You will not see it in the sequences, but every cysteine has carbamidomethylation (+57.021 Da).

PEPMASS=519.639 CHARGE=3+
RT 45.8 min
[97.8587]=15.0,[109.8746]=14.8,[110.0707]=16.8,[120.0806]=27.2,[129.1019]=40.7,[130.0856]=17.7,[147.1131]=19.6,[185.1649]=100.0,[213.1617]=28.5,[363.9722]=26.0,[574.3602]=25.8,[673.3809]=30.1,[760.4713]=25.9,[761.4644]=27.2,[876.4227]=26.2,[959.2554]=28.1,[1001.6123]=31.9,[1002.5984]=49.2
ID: LVGGTGAGALSVAVEKK (90%)
Elemental formula: C68H121N19O22
Explained intensity: 53%
Bonds covered: 5 of 16
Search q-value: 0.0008
Protein match: Small-subunit processome Utp12 domain-containing protein (TGME49_203370, S8F2W4)
Location: 273-289
Species: Toxoplasma gondii
Stretches of unproven order: L1-V2, G3-A7, G8-L10, S11-V12, A13-K16
Fragment annotation:
- 185.1649: a2
- 129.1019: y1-H2O
- 1001.6123: y10
- 213.1617: b2
- 760.4713: y7
- 574.3602: y5
- 147.1131: y1
- 130.0856: y1-NH3

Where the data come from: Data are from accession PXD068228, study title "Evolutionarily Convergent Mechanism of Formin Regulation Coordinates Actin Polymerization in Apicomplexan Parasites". Source organism: Toxoplasma gondii ME49. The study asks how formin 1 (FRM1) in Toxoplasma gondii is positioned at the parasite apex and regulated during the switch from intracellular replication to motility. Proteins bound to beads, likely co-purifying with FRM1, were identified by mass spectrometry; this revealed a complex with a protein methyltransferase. Cleaved with trypsin. The data come from Orbitrap Eclipse.